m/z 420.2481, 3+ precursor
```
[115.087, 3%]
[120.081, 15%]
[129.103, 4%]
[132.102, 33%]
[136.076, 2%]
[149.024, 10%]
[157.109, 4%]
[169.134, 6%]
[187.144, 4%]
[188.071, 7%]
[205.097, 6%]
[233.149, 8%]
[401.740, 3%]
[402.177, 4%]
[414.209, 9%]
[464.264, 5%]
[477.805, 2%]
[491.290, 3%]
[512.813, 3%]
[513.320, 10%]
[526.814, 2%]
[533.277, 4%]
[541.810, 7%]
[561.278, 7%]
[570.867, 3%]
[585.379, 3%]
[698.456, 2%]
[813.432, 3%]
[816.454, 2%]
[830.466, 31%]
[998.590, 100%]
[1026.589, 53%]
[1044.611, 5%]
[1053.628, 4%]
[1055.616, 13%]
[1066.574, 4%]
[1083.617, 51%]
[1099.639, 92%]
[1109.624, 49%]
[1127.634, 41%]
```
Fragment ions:
132.102  y1 +I
233.149  y2 +T
585.379  y5 +RPV
698.456  y6 +L
414.209  b4
561.278  b5 +F
830.466  b7 +LR
464.264  b8²⁺ +P
1026.589  b9 +V
1127.634  b10 +T
813.432  b7-NH3
1109.624  b10-H2O
998.590  a9
1099.639  a10
205.097  int(GF)
120.081  immonium F
Leading candidate: REAGFLRPVTI, near certain, 99%
Modified residues: none; Elemental formula: C57H95N17O15; Monoisotopic mass: 1257.7194 Da; Intensity explained: 74%; Cleavages seen: 7 of 10; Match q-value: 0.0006; Source protein: Tight junction protein 1 (TJP1, Q07157); Position in protein: 639-649; Taxon: Homo sapiens

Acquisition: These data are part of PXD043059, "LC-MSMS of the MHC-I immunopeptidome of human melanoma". Origin (species): Homo sapiens. Sample details: extract: MHC class I immunoprecipitated peptides. No protease digestion was performed before the peptides were measured. Measurements were performed with orbitrap as the instrument.